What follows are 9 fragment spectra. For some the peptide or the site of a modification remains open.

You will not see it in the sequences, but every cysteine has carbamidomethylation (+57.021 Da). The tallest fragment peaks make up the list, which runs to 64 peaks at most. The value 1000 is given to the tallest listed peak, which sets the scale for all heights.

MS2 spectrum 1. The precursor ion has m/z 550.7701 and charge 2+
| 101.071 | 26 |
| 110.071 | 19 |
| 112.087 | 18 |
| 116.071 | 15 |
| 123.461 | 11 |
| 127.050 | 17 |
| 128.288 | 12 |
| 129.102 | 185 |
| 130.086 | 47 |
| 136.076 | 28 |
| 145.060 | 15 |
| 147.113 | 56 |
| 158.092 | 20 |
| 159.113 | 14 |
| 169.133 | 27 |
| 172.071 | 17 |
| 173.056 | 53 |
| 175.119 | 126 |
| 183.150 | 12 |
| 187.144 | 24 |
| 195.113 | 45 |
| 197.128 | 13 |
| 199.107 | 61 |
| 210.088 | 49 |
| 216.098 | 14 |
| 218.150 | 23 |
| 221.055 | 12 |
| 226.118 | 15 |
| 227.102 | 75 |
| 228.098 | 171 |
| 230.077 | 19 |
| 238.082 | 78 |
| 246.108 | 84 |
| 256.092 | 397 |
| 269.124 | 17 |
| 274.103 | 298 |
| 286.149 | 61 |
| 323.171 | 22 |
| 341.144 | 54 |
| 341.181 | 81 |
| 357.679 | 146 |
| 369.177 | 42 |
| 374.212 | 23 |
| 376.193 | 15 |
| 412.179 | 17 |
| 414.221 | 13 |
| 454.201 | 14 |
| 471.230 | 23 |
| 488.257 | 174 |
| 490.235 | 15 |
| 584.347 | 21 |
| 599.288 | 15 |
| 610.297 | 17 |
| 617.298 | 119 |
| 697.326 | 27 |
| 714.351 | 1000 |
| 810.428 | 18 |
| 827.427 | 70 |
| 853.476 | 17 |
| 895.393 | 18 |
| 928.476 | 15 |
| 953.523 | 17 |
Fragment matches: [(175.119, "y1 +R"), (374.212, "y3 +AQ"), (488.257, "y4 +N"), (617.298, "y5 +E"), (714.351, "y6 +P"), (357.679, "y6^2"), (827.427, "y7 +L"), (414.221, "y7^2"), (928.476, "y8 +T"), (173.056, "b2 +DG"), (274.103, "b3 +T"), (158.092, "y1-NH3"), (286.149, "y2-NH3"), (471.230, "y4-NH3"), (599.288, "y5-H2O"), (697.326, "y6-NH3"), (256.092, "b3-H2O"), (369.177, "b4-H2O"), (145.060, "a2"), (246.108, "a3"), (199.107, "int. PE-CO"), (227.102, "int. PE"), (341.144, "int. PEN"), (412.179, "int. PENA"), (101.071, "imm Q"), (112.087, "imm R-NH3")]
What it could be:
  DGTLPENAQR, confident
Intensity explained: 71%

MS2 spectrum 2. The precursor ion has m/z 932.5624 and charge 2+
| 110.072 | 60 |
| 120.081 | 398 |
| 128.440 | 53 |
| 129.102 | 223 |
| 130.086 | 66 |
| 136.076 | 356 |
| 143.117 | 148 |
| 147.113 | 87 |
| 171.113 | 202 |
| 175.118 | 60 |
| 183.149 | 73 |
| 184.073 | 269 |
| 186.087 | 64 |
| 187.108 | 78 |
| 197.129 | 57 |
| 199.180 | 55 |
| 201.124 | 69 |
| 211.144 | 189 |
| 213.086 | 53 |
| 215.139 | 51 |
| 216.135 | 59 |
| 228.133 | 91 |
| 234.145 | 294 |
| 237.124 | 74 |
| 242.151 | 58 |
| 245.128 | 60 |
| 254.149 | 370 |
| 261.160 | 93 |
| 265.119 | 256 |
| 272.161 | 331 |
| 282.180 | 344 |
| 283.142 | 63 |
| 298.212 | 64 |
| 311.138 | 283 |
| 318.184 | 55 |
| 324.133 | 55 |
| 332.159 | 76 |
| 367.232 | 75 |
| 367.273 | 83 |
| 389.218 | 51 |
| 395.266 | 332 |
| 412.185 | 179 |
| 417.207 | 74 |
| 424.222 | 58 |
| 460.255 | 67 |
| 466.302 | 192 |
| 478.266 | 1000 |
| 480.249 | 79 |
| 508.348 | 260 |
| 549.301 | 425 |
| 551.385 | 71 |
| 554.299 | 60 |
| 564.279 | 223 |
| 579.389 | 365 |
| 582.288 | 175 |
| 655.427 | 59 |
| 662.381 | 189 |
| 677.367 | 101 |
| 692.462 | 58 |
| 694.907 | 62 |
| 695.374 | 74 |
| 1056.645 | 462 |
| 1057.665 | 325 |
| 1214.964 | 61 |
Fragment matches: [(147.113, "y1 +K"), (234.145, "y2 +S"), (478.266, "y4 +PF"), (549.301, "y5 +A"), (662.381, "y6 +L"), (1056.645, "y10"), (171.113, "b2 +GI"), (272.161, "b3 +T"), (582.288, "b5 +YF"), (695.374, "b6 +L"), (129.102, "y1-H2O"), (130.086, "y1-NH3"), (216.135, "y2-H2O"), (460.255, "y4-H2O"), (254.149, "b3-H2O"), (564.279, "b5-H2O"), (677.367, "b6-H2O"), (143.117, "a2"), (554.299, "a5"), (183.149, "int. LP-CO"), (197.129, "int. IT-H2O"), (211.144, "int. LP"), (215.139, "int. IT"), (237.124, "int. TY-CO"), (245.128, "int. PF"), (261.160, "int. FL"), (265.119, "int. TY"), (282.180, "int. PLA"), (283.142, "int. YF-CO"), (298.212, "int. LAL"), (311.138, "int. YF"), (332.159, "int. PFS"), (395.266, "int. LPLA"), (412.185, "int. TYF"), (424.222, "int. YFL"), (508.348, "int. PLALL"), (579.389, "int. PLALLA"), (120.081, "imm F"), (136.076, "imm Y")]
What it could be:
  GITYFLLPLALLAPFSK, probable
Intensity explained: 79%

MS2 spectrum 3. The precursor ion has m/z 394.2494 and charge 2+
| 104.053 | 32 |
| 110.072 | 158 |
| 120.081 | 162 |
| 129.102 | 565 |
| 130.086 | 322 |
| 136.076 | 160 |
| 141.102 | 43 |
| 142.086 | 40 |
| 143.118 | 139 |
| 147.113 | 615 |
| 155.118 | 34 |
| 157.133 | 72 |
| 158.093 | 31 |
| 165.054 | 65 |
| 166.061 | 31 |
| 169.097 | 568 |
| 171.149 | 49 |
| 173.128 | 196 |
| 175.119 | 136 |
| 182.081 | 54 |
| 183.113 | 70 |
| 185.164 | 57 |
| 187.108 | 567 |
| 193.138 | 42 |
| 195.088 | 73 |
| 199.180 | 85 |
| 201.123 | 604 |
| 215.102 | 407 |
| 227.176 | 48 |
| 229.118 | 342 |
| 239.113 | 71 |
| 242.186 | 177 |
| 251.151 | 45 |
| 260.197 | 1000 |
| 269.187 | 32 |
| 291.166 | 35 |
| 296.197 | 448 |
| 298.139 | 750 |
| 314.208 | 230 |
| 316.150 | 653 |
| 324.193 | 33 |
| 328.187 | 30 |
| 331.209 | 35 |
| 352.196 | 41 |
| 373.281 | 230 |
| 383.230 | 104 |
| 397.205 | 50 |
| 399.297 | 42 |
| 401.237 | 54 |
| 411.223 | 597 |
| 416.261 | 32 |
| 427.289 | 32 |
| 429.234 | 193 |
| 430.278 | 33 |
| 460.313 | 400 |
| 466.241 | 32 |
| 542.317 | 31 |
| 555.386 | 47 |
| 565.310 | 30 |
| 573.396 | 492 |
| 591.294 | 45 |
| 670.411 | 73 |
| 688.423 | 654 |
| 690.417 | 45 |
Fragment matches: [(147.113, "y1 +K"), (260.197, "y2 +L"), (373.281, "y3 +I"), (460.313, "y4 +S"), (573.396, "y5 +L"), (688.423, "y6 +D"), (215.102, "b2 +VD"), (328.187, "b3 +L"), (129.102, "y1-H2O"), (130.086, "y1-NH3"), (242.186, "y2-H2O"), (555.386, "y5-H2O"), (670.411, "y6-H2O"), (397.205, "b4-H2O"), (187.108, "a2"), (296.197, "int. LSI-H2O"), (298.139, "int. DLS-H2O"), (314.208, "int. LSI"), (316.150, "int. DLS"), (427.289, "int. LSIL"), (429.234, "int. DLSI")]
What it could be:
  VDLSILK, confident
Intensity explained: 63%

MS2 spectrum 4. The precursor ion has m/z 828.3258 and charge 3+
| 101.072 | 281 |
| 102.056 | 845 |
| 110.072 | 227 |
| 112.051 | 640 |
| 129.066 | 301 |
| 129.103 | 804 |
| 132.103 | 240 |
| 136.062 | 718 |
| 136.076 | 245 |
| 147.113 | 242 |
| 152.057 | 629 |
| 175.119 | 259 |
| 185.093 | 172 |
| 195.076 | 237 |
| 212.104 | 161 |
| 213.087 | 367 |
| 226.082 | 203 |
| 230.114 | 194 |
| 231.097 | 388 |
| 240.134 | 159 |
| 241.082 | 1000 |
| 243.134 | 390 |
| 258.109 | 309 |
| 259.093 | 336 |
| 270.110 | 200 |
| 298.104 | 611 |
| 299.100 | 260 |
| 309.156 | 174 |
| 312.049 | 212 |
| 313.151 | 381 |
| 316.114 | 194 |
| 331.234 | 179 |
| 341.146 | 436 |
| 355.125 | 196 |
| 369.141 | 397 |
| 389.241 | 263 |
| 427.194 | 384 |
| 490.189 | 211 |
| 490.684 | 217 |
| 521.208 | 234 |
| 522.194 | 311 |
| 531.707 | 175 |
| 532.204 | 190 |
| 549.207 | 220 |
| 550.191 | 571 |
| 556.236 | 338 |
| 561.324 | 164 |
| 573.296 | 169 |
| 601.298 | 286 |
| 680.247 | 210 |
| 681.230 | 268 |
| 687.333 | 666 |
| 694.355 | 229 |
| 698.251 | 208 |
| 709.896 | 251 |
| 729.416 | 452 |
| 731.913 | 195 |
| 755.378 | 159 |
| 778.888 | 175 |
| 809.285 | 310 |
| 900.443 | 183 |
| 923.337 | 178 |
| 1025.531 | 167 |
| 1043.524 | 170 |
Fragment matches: [(132.103, "y1 +L"), (389.241, "y3 +KE"), (258.109, "b2 +QE"), (698.251, "b6"), (243.134, "y2-H2O"), (573.296, "y5-H3PO4"), (687.333, "y6-H3PO4"), (900.443, "y8-H3PO4"), (241.082, "b2-NH3"), (355.125, "b3-H2O"), (549.207, "b5-H2O"), (550.191, "b5-NH3"), (680.247, "b6-H2O"), (681.230, "b6-NH3"), (809.285, "b7-NH3"), (923.337, "b8-NH3"), (490.189, "b9-H2O^2"), (490.684, "b9-NH3^2"), (101.072, "a1"), (230.114, "a2"), (102.056, "imm E"), (110.072, "imm H")]
What it could be:
  QEDGHMQNGTEEENVNS[Phospho]DKEL, probable
Intensity explained: 37%

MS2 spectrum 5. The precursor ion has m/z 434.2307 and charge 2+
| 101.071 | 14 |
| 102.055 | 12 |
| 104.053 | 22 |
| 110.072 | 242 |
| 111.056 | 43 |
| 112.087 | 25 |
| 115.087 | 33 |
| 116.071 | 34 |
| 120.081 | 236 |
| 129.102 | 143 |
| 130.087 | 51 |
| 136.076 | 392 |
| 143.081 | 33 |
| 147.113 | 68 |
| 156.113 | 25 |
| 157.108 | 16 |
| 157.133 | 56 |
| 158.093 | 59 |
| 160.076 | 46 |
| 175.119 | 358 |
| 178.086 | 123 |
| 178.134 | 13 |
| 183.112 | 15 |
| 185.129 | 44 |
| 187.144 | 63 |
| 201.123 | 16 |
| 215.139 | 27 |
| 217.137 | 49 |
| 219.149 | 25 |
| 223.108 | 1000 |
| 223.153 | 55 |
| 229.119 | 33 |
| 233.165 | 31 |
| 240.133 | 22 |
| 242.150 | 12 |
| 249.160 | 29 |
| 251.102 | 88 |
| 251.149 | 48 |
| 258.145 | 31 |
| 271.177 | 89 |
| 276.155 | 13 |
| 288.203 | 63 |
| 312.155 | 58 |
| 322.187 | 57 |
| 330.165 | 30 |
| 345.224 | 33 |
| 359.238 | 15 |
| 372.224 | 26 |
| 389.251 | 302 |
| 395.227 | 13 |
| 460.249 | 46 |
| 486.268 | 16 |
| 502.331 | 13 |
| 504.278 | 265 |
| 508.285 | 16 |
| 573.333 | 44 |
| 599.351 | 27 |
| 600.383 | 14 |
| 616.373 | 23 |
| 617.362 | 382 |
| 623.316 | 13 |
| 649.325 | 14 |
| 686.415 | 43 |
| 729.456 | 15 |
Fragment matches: [(175.119, "y1 +R"), (288.203, "y2 +I"), (389.251, "y3 +T"), (504.278, "y4 +D"), (617.362, "y5 +I"), (251.102, "b2 +SY"), (157.108, "y1-H2O"), (158.093, "y1-NH3"), (271.177, "y2-NH3"), (372.224, "y3-NH3"), (486.268, "y4-H2O"), (599.351, "y5-H2O"), (223.108, "a2"), (187.144, "int. TI-CO"), (201.123, "int. ID-CO"), (215.139, "int. TI"), (229.119, "int. ID"), (312.155, "int. IDT-H2O"), (330.165, "int. IDT"), (112.087, "imm R-NH3"), (136.076, "imm Y")]
What it could be:
  SYIDTIR, confident
Intensity explained: 63%

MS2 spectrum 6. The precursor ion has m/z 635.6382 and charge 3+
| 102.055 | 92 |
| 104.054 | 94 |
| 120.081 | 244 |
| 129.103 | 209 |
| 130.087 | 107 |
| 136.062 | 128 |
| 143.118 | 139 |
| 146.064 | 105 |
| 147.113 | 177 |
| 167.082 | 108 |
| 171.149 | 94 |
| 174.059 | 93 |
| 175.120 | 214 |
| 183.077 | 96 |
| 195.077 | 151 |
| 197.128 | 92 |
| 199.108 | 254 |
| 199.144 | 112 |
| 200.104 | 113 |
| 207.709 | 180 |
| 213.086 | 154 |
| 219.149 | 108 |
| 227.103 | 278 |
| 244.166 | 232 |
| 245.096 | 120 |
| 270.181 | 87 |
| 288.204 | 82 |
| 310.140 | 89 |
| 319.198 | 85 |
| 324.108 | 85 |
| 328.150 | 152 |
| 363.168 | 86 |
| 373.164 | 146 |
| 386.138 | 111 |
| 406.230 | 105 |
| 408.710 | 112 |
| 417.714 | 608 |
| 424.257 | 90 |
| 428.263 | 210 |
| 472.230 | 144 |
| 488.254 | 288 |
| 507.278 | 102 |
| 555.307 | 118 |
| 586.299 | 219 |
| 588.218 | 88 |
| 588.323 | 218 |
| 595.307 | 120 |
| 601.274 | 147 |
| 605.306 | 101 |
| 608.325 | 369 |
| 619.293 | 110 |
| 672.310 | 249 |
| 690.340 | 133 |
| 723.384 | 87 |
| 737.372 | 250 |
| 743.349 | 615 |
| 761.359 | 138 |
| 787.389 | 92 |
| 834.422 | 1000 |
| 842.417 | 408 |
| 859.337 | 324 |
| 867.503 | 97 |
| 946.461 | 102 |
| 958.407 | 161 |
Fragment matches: [(147.113, "y1 +K"), (319.198, "y3 +TA"), (406.230, "y4 +S"), (507.278, "y5 +T"), (608.325, "y6 +T"), (737.372, "y7 +E"), (834.422, "y8 +P"), (417.714, "y8^2"), (588.218, "b5"), (859.337, "b8 +EAA"), (958.407, "b9 +V"), (129.103, "y1-H2O"), (130.087, "y1-NH3"), (408.710, "y8-H2O^2"), (761.359, "b8-H3PO4"), (310.140, "int. PET-H2O"), (328.150, "int. PET"), (605.306, "int. PHVEAA"), (102.055, "imm E")]
What it could be:
  SS[Phospho]PHVEAAVIPETTSTAK, likely
  S[Phospho]SPHVEAAVIPETTSTAK, unlikely

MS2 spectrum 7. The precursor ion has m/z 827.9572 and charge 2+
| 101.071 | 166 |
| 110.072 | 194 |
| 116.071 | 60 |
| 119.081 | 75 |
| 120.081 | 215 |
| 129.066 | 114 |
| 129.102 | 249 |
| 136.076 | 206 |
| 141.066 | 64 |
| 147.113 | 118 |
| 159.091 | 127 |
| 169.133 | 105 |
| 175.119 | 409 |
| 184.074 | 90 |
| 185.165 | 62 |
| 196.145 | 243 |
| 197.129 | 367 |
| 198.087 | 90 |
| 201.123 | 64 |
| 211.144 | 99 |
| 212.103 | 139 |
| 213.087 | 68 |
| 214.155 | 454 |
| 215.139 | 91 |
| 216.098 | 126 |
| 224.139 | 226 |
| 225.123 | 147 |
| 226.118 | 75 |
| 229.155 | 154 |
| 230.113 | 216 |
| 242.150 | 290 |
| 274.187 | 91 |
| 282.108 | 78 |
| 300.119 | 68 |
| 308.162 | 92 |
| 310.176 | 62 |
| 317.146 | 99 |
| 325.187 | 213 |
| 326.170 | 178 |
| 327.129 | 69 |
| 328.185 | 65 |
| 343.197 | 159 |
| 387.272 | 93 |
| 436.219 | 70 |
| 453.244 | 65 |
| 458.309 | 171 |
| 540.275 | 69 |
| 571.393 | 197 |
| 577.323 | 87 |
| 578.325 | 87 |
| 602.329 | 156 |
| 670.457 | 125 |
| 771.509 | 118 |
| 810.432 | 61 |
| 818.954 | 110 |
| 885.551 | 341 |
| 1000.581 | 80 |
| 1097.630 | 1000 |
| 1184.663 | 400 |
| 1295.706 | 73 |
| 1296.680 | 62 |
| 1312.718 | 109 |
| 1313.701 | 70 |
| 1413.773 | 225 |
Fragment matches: [(175.119, "y1 +R"), (274.187, "y2 +V"), (387.272, "y3 +L"), (458.309, "y4 +A"), (571.393, "y5 +L"), (670.457, "y6 +V"), (771.509, "y7 +T"), (885.551, "y8 +N"), (1000.581, "y9 +D"), (1097.630, "y10 +P"), (1184.663, "y11 +S"), (1312.718, "y12 +Q"), (1413.773, "y13 +T"), (242.150, "b2 +QL"), (343.197, "b3 +T"), (1295.706, "y12-NH3"), (224.139, "b2-H2O"), (225.123, "b2-NH3"), (325.187, "b3-H2O"), (326.170, "b3-NH3"), (453.244, "b4-H2O"), (540.275, "b5-H2O"), (101.071, "a1"), (214.155, "a2"), (818.954, "precursor-H2O^2"), (197.129, "int. LT-H2O"), (198.087, "int. QS-H2O"), (201.123, "int. TV"), (212.103, "int. TQ-H2O"), (213.087, "int. PD"), (215.139, "int. LT"), (216.098, "int. QS"), (230.113, "int. TQ"), (282.108, "int. SPD-H2O"), (300.119, "int. SPD"), (317.146, "int. TQS"), (327.129, "int. PDN")]
What it could be:
  QLTQSPDNTVLALVR, confident
Intensity explained: 70%

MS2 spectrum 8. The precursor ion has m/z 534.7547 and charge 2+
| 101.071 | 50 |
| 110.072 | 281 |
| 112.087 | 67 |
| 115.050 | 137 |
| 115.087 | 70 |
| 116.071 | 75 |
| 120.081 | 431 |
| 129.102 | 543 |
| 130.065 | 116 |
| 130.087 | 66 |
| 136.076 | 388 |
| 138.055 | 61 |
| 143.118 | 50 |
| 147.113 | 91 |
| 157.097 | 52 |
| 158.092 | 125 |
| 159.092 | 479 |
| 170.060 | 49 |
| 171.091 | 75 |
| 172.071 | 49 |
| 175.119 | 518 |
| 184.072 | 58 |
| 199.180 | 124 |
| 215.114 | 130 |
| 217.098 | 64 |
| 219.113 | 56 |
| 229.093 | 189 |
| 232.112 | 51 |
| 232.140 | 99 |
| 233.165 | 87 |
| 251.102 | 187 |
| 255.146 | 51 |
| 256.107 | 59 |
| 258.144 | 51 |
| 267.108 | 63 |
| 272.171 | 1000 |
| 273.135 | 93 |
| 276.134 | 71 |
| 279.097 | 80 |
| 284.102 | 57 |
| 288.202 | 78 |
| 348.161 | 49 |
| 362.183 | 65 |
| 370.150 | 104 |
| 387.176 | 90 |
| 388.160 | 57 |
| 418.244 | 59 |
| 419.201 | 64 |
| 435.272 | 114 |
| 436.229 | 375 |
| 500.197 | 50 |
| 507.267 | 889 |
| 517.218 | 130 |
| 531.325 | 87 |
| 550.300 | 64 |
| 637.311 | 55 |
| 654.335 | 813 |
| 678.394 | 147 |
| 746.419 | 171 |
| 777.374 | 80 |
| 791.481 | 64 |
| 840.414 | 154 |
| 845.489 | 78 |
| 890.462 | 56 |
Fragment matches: [(175.119, "y1 +R"), (232.140, "y2 +G"), (436.229, "y4 +GF"), (507.267, "y5 +A"), (654.335, "y6 +F"), (840.414, "y7 +W"), (115.050, "b2 +GG"), (229.093, "b3 +N"), (158.092, "y1-NH3"), (215.114, "y2-NH3"), (362.183, "y3-NH3"), (419.201, "y4-NH3"), (637.311, "y6-NH3"), (172.071, "int. GN"), (219.113, "int. FA"), (276.134, "int. FAG"), (112.087, "imm R-NH3"), (120.081, "imm F"), (159.092, "imm W")]
What it could be:
  GGNWFAGFGR, confident
Intensity explained: 47%

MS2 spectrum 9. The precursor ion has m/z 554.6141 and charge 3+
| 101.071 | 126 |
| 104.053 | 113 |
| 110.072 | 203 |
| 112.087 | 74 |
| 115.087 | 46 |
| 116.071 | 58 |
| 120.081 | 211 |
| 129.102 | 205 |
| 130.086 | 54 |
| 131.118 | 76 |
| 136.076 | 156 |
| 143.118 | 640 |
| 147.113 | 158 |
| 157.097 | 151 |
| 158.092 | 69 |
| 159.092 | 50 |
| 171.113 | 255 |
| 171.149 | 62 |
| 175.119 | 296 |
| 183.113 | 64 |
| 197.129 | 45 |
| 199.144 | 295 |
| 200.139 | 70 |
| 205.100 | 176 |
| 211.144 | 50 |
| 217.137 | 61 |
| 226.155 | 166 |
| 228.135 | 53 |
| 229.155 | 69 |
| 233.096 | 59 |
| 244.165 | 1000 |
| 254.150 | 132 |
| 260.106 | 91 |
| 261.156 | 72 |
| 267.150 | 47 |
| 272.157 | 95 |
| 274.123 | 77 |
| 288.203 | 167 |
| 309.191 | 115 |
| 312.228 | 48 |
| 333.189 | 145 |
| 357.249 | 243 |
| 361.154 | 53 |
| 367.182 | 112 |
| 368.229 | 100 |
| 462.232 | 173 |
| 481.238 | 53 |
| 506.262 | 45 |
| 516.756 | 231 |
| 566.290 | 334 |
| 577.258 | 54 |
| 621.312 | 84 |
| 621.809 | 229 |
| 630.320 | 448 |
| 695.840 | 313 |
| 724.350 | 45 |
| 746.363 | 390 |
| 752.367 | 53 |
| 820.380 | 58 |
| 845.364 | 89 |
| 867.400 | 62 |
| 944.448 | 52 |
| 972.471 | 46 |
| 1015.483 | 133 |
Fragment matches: [(175.119, "y1 +R"), (333.189, "y3 +TG"), (462.232, "y4 +E"), (577.258, "y5 +D"), (367.182, "y6^2 +R"), (481.238, "y8^2 +VE"), (516.756, "y9^2 +A"), (566.290, "y10^2 +V"), (695.840, "y12^2 +MQ"), (746.363, "y13^2 +T"), (171.113, "b2 +GL"), (272.157, "b3 +T"), (630.320, "b6 +MQV"), (158.092, "y1-NH3"), (944.448, "y8-NH3"), (1015.483, "y9-NH3"), (621.312, "y11-H2O^2"), (621.809, "y11-NH3^2"), (254.150, "b3-H2O"), (143.118, "a2"), (244.165, "a3"), (200.139, "int. QV-CO"), (205.100, "int. TM-CO"), (228.135, "int. QV"), (233.096, "int. TM"), (260.106, "int. MQ"), (361.154, "int. TMQ"), (101.071, "imm Q"), (104.053, "imm M"), (112.087, "imm R-NH3")]
What it could be:
  GLTMQVAVERDETGR, confident
Intensity explained: 64%

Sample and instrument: organism=Neurospora crassa. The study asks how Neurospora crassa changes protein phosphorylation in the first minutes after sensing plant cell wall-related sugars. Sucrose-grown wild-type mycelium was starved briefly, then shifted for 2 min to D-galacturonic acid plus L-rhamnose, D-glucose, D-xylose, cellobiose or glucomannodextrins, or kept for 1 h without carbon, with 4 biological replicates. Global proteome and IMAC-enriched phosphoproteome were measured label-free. The digest was prepared with trypsin. MS instrument: Q Exactive.